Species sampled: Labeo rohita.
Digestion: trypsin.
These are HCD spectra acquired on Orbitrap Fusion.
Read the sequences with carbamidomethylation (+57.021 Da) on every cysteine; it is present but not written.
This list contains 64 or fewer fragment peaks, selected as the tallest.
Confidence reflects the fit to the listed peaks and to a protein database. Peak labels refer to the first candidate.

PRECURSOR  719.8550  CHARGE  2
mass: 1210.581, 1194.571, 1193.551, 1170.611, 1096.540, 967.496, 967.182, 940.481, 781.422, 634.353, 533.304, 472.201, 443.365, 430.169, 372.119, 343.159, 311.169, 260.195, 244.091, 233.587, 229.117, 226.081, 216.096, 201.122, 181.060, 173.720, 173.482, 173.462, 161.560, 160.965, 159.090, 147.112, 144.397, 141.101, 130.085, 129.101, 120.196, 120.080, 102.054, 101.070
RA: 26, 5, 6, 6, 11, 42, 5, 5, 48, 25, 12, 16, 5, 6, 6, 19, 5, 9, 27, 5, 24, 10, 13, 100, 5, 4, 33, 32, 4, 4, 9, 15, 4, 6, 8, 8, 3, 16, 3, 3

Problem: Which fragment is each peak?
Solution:
102.054  immonium E
120.080  immonium F
129.101  y1-H2O
130.085  y1-NH3
147.112  y1
159.090  immonium W
201.122  a2
216.096  internal NE-CO
226.081  internal NE-H2O
229.117  b2
244.091  internal NE
260.195  y2
343.159  b3
430.169  internal NEW
472.201  b4
533.304  y4
634.353  y5
781.422  y6
967.496  y7
1096.540  y8
1193.551  y9-NH3
1210.581  y9

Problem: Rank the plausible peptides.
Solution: DINEWFTCILK
Assignment confidence: 99%